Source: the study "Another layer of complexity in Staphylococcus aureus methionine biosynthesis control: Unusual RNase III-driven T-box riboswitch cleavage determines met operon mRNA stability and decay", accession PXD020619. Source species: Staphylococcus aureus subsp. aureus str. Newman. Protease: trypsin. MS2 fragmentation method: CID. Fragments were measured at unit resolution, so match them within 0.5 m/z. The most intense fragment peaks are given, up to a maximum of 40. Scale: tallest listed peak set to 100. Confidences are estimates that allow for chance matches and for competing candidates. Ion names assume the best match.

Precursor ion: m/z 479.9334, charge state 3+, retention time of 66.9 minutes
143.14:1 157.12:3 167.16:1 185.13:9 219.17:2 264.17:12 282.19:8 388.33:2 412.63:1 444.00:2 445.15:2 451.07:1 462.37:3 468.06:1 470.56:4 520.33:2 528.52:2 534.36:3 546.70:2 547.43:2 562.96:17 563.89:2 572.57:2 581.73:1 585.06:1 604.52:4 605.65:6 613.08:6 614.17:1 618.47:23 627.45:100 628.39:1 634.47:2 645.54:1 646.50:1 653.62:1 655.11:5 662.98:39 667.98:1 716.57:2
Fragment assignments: 627.45 is y11++, 662.98 is y12++, 618.47 is y11-H2O++, 562.96 is y10++, 185.13 is b2+, 157.12 is a2+, 388.33 is y7++, 520.33 is y5-NH3+
ID: LAEGYETHLVGIK[+8.0142]
Reliability: about even